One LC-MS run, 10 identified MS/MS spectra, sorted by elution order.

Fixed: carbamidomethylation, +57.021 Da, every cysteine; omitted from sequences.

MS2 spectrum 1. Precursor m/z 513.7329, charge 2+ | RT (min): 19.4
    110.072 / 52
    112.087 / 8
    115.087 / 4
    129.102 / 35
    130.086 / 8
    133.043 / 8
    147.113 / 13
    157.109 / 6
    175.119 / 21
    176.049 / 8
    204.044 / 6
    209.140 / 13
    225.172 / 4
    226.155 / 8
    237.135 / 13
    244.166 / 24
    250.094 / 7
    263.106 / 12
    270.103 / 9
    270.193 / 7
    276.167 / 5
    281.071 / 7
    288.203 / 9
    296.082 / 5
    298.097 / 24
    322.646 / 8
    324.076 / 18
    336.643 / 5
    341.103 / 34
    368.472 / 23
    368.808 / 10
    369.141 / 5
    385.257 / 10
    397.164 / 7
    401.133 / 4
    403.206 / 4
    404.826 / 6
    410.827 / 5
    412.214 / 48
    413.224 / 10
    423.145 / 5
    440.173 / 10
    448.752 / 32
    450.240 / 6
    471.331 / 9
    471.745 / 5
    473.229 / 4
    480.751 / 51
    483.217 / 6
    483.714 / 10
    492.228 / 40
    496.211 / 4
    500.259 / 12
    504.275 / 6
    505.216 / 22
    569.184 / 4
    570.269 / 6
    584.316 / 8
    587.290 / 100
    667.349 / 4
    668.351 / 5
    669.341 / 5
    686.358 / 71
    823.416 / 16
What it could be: {"(+43.01)-CHVSSHTR": "99%"}
Modifications: carbamylation on the N-terminus; Theoretical neutral mass: 1025.4461 Da; Cleavages seen: 7 of 7
Fragment matches: H immonium at 110.072; R-NH3 immonium at 112.087; C(cam) immonium at 133.043; y1-H2O at 157.109; y1 at 175.119; a1 at 176.049; b1 at 204.044; int HV-CO at 209.140; int HV at 237.135; y2 at 276.167; b2 at 341.103; y7-H2O^2+ at 403.206; y7^2+ at 412.214; y3 at 413.224; b3 at 440.173; y4 at 500.259; precursor-NH3^2+ at 505.216; y5-NH3 at 570.269; y5 at 587.290; y6-H2O at 668.351; y6 at 686.358; y7 at 823.416

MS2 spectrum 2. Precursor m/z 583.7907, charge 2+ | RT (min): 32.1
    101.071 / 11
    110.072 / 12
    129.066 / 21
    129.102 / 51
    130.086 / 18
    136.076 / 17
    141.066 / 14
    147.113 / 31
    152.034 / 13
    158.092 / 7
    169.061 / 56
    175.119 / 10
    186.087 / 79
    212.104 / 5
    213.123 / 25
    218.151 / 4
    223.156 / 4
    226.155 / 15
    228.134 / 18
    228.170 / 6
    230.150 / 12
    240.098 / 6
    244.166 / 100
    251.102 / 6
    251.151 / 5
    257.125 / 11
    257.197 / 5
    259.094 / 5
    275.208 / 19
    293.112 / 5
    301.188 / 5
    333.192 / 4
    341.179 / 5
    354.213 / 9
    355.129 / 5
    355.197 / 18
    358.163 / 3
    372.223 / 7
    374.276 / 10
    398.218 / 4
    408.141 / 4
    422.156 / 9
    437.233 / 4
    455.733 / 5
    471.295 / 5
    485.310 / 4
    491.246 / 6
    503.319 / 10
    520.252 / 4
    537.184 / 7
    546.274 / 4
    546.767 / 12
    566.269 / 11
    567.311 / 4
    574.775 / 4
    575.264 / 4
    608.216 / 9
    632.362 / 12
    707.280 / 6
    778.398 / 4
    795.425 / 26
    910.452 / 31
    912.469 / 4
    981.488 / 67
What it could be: {"GQADYEEVKK": "99%"}
Modifications: none; Theoretical neutral mass: 1165.5615 Da; Cleavages seen: 8 of 9
Fragment matches: Q immonium at 101.071; y1-H2O at 129.102; y1-NH3 at 130.086; Y immonium at 136.076; y1 at 147.113; a2 at 158.092; b2-NH3 at 169.061; b2 at 186.087; int VK at 228.170; b3-NH3 at 240.098; b3 at 257.125; y2-H2O at 257.197; int EE at 259.094; y2 at 275.208; int YE at 293.112; b4-NH3 at 355.129; int EEV at 358.163; y3 at 374.276; y6^2+ at 398.218; int DYE at 408.141; int YEE at 422.156; y7^2+ at 455.733; y4-H2O at 485.310; y8^2+ at 491.246; y4 at 503.319; int DYEE at 537.184; y9-H2O^2+ at 546.274; y9-NH3^2+ at 546.767; y5 at 632.362; y6-NH3 at 778.398; y6 at 795.425; y7 at 910.452; y8 at 981.488

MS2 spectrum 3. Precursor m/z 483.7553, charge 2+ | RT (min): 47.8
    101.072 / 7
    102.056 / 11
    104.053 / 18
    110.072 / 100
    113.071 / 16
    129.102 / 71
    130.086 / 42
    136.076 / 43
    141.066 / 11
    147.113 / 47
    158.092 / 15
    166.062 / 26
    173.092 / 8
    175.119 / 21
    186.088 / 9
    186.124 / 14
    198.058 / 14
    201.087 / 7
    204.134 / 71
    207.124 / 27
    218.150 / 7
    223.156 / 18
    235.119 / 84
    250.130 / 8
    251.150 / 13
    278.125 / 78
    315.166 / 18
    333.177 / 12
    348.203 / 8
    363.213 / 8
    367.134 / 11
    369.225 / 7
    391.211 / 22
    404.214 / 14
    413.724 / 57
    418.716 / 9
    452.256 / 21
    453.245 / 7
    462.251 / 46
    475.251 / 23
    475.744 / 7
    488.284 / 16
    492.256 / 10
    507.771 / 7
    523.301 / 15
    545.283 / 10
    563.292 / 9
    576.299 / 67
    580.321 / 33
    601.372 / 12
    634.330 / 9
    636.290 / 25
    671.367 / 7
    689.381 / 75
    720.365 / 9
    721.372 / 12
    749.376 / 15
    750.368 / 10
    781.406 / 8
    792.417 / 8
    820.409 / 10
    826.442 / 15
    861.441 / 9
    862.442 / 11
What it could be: {"(+43.01)-PHITAAEGK": "99%"}
Modifications: carbamylation on the N-terminus; Theoretical neutral mass: 965.4930 Da; Cleavages seen: 8 of 8
Fragment matches: E immonium at 102.056; H immonium at 110.072; a1 at 113.071; y1-H2O at 129.102; y1-NH3 at 130.086; b1 at 141.066; y1 at 147.113; int TA at 173.092; y2-H2O at 186.124; int AE at 201.087; y2 at 204.134; int HI-CO at 223.156; a2 at 250.130; int HI at 251.150; b2 at 278.125; y3-H2O at 315.166; y3 at 333.177; a3 at 363.213; b3 at 391.211; y4 at 404.214; y8^2+ at 413.724; y5 at 475.251; b4 at 492.256; b5-H2O at 545.283; b5 at 563.292; y6 at 576.299; b6 at 634.330; y7-H2O at 671.367; y7 at 689.381; y8 at 826.442

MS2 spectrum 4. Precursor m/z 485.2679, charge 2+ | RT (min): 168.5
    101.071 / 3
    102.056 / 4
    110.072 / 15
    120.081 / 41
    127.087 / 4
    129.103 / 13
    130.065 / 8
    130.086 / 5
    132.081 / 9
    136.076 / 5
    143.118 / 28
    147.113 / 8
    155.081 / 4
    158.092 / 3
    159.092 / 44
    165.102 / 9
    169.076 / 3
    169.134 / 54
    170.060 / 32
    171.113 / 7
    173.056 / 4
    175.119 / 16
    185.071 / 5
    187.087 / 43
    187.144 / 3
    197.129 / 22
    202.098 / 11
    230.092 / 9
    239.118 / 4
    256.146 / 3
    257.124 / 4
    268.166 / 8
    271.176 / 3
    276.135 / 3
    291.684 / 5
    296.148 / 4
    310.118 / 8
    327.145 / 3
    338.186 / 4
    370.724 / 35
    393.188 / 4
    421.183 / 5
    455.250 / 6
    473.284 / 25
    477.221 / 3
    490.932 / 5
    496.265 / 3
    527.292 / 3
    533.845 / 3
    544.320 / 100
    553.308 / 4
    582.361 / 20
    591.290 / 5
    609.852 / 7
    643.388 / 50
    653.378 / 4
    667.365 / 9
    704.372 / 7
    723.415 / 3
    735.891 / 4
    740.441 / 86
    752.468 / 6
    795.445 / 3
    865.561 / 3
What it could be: {"(+43.01)-WPVAGQIR": "99%"}
Modifications: carbamylation on the N-terminus; Theoretical neutral mass: 968.5192 Da; Cleavages seen: 5 of 7
Fragment matches: Q immonium at 101.071; int VA-CO at 143.118; y1-NH3 at 158.092; W immonium at 159.092; int PV-CO at 169.134; int VA at 171.113; y1 at 175.119; int PV at 197.129; a1 at 202.098; b1 at 230.092; int AGQ at 257.124; int PVA at 268.166; y2-NH3 at 271.176; b2 at 327.145; y7^2+ at 370.724; y4 at 473.284; y5-NH3 at 527.292; y5 at 544.320; y6 at 643.388; y7-NH3 at 723.415; y7 at 740.441

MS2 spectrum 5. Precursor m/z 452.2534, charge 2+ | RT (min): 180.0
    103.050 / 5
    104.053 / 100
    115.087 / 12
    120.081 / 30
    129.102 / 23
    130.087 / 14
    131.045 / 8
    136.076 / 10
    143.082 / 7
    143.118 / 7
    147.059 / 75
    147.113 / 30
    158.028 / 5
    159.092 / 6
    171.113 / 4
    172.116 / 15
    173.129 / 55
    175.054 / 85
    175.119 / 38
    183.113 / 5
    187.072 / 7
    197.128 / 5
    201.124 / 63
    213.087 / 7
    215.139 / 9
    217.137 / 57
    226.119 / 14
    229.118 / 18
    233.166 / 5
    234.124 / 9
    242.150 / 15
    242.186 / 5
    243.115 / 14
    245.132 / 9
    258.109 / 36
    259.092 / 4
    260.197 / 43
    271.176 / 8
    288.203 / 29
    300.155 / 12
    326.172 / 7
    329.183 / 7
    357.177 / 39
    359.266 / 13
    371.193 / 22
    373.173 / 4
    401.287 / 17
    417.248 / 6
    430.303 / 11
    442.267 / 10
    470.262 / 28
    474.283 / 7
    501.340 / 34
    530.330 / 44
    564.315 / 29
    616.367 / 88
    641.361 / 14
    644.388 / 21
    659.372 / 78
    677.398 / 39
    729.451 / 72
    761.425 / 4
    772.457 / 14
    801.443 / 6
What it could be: {"(+43.01)-MLDAAVIK": "99%"}
Modifications: carbamylation on the N-terminus; Theoretical neutral mass: 902.4895 Da; Cleavages seen: 7 of 7
Fragment matches: M immonium at 104.053; y1-H2O at 129.102; y1-NH3 at 130.087; a1 at 147.059; y1 at 147.113; b1 at 175.054; int AAV at 242.150; y2-H2O at 242.186; int DAA at 258.109; y2 at 260.197; int LDA at 300.155; int DAAV at 357.177; y3 at 359.266; int LDAA at 371.193; y4 at 430.303; y5 at 501.340; y6 at 616.367; y7 at 729.451

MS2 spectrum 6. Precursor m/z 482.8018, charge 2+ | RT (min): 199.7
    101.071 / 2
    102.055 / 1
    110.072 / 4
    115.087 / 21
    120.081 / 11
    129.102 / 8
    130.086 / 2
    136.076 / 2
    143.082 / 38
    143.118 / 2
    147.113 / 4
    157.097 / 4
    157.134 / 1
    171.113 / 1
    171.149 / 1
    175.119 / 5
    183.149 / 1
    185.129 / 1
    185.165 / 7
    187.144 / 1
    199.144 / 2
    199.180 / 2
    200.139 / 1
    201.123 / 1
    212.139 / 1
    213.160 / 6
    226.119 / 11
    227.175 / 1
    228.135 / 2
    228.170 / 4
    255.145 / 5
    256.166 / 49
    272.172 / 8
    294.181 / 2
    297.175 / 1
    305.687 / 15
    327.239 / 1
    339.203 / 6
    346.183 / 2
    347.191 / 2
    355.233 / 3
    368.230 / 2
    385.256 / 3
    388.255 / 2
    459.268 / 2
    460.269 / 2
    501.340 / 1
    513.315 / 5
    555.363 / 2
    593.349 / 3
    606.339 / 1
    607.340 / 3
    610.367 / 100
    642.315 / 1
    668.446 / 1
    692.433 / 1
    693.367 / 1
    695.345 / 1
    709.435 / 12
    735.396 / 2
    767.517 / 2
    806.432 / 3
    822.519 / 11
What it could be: {"(+43.01)-VLVPQIPR": "99%"}
Modifications: carbamylation on the N-terminus; Theoretical neutral mass: 963.5866 Da; Cleavages seen: 7 of 7
Fragment matches: Q immonium at 101.071; a1 at 115.087; b1 at 143.082; y1 at 175.119; int LV-CO at 185.165; int LV at 213.160; int PQ at 226.119; a2 at 228.170; y2-NH3 at 255.145; b2 at 256.166; y2 at 272.172; y5-NH3^2+ at 297.175; y5^2+ at 305.687; a3 at 327.239; int PQI at 339.203; b3 at 355.233; y3-NH3 at 368.230; y3 at 385.256; y4 at 513.315; y5 at 610.367; y6 at 709.435; y7 at 822.519

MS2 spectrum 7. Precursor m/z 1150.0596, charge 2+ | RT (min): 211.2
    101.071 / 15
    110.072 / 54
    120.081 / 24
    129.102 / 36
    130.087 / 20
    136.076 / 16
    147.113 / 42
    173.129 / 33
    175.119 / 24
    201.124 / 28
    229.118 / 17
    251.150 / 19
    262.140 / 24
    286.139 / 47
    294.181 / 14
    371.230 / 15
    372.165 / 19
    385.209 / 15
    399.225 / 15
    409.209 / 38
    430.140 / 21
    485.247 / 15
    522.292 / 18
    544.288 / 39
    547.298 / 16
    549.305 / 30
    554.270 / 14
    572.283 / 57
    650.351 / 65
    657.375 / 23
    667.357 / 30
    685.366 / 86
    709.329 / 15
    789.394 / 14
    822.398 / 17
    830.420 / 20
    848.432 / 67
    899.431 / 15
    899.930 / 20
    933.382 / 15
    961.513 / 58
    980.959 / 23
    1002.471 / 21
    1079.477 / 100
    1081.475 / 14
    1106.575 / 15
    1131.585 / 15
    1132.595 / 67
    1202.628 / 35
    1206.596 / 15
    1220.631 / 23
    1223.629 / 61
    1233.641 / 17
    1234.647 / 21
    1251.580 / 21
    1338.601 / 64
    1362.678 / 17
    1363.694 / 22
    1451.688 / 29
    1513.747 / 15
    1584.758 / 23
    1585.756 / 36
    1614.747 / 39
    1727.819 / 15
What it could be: {"TVSFHLYISTAPCGDGALFDK": "99%"}
Modifications: only the fixed ones; Theoretical neutral mass: 2298.0991 Da; Cleavages seen: 12 of 20
Fragment matches: H immonium at 110.072; F immonium at 120.081; y1-H2O at 129.102; y1-NH3 at 130.087; Y immonium at 136.076; y1 at 147.113; a2 at 173.129; b2 at 201.124; int HL at 251.150; y2 at 262.140; int SFH at 372.165; y3 at 409.209; int PCGD at 430.140; int SFHL at 485.247; y4 at 522.292; a5 at 544.288; b5-H2O at 554.270; b5 at 572.283; y6 at 650.351; a6 at 657.375; b6-H2O at 667.357; b6 at 685.366; y8 at 822.398; b7-H2O at 830.420; b7 at 848.432; b8 at 961.513; y10 at 1079.477; b10-H2O at 1131.585; b11-H2O at 1202.628; b11 at 1220.631; y13 at 1338.601; y14 at 1451.688; y15 at 1614.747; y16 at 1727.819

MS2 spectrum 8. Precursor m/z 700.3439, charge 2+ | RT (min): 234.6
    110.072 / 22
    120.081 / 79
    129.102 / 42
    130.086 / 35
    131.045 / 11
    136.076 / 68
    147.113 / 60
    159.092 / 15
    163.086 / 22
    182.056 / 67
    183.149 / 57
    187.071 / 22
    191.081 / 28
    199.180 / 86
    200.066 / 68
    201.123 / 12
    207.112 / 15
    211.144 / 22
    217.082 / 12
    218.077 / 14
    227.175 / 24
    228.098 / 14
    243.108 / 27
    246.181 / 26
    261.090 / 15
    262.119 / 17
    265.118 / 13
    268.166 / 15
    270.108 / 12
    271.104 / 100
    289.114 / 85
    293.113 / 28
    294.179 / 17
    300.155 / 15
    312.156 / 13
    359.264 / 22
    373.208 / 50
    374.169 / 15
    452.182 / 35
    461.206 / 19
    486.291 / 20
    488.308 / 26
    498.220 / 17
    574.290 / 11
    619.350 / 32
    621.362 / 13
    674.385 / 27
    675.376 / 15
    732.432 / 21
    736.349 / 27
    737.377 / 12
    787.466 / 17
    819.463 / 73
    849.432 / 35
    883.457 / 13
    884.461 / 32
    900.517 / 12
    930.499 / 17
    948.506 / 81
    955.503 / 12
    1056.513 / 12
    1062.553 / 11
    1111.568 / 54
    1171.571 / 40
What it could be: {"(+43.01)-SSAYESLMEIVK": "99%"}
Modifications: carbamylation on the N-terminus; Theoretical neutral mass: 1398.6701 Da; Cleavages seen: 11 of 11
Fragment matches: y1-H2O at 129.102; y1-NH3 at 130.086; b1 at 131.045; Y immonium at 136.076; y1 at 147.113; b2-H2O at 200.066; int SL at 201.123; int ES at 217.082; b2 at 218.077; y2 at 246.181; int ME at 261.090; int YE-CO at 265.118; b3-H2O at 271.104; b3 at 289.114; int YE at 293.113; y3 at 359.264; b4 at 452.182; int ESLM at 461.206; y4 at 488.308; y5 at 619.350; y6 at 732.432; y7 at 819.463; y8-H2O at 930.499; y8 at 948.506; y9 at 1111.568

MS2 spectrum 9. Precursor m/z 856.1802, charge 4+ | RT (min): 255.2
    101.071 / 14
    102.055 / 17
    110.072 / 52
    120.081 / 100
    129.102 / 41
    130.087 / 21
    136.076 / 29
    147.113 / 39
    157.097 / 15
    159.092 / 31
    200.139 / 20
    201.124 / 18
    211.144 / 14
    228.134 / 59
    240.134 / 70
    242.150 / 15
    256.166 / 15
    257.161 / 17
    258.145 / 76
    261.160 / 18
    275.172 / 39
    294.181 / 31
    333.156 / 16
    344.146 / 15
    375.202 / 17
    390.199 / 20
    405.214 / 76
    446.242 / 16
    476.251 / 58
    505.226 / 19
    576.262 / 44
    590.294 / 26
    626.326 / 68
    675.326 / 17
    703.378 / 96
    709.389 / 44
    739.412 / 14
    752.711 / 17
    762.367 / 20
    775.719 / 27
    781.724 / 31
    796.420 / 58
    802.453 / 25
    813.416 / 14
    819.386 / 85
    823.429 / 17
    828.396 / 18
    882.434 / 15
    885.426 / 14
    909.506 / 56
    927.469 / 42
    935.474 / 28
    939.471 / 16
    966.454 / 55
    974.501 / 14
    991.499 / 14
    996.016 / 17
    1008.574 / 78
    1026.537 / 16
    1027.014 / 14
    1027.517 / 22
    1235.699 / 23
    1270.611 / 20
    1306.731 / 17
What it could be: {"(+43.01)-AIFTGHSAVVEDVAWHLLHESLFGSVADDQK": "99%"}
Modifications: carbamylation on the N-terminus; Theoretical neutral mass: 3420.6739 Da; Cleavages seen: 21 of 30
Fragment matches: Q immonium at 101.071; E immonium at 102.055; H immonium at 110.072; F immonium at 120.081; y1-H2O at 129.102; y1-NH3 at 130.087; y1 at 147.113; W immonium at 159.092; a2 at 200.139; int SL at 201.124; b2 at 228.134; y2-H2O at 257.161; y2-NH3 at 258.145; int IF at 261.160; y2 at 275.172; int VED at 344.146; b3 at 375.202; y3 at 390.199; int SLFG at 405.214; b4 at 476.251; y4 at 505.226; y5 at 576.262; y6 at 675.326; b20^3+ at 752.711; y7 at 762.367; b21^3+ at 781.724; y8 at 819.386; b8 at 828.396; b16^2+ at 882.434; b9 at 927.469; y9 at 966.454; y17^2+ at 991.499; b10 at 1026.537; y18^2+ at 1027.014; y18^2+ isotope at 1027.517; b12 at 1270.611

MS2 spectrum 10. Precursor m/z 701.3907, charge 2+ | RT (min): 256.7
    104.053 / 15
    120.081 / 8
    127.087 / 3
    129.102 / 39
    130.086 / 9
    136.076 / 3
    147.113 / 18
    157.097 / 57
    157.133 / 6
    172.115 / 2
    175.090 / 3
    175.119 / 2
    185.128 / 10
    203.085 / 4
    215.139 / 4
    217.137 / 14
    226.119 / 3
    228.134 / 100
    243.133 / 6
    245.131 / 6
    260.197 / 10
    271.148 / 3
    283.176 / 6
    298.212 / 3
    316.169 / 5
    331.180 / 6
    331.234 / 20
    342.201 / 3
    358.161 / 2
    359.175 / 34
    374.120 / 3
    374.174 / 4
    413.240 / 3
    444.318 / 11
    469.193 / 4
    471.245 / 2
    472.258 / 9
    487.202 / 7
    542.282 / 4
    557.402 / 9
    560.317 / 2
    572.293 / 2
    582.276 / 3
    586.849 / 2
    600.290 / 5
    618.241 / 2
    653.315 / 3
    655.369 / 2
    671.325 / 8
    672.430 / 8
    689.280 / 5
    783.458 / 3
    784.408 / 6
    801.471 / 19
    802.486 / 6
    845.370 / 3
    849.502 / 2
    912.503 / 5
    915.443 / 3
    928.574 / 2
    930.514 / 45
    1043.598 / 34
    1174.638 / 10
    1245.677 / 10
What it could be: {"(+43.01)-LAMLEEDLLALK": "99%"}
Modifications: carbamylation on the N-terminus; Theoretical neutral mass: 1400.7585 Da; Cleavages seen: 11 of 11
Fragment matches: M immonium at 104.053; a1 at 129.102; y1-NH3 at 130.086; y1 at 147.113; b1 at 157.097; int LA-CO at 157.133; int AM-CO at 175.090; int LA at 185.128; int AM at 203.085; int LE-CO at 215.139; int ML-CO at 217.137; b2 at 228.134; int LE at 243.133; int ML at 245.131; y2 at 260.197; int LLA at 298.212; int AML at 316.169; a3 at 331.180; y3 at 331.234; int DLL at 342.201; int EDL at 358.161; b3 at 359.175; int EED at 374.120; int MLE at 374.174; int DLLA at 413.240; y4 at 444.318; int EDLL at 471.245; b4 at 472.258; int LEED at 487.202; y5 at 557.402; y6 at 672.430; y7-H2O at 783.458; y7 at 801.471; b7 at 845.370; y8-H2O at 912.503; y8 at 930.514; y9 at 1043.598; y10 at 1174.638; y11 at 1245.677

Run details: Sample organism: Homo sapiens. Recorded for this sample: material: cell line; strain: SNU119. Peptides were produced with trypsin as the protease. Precursors were fragmented using HCD.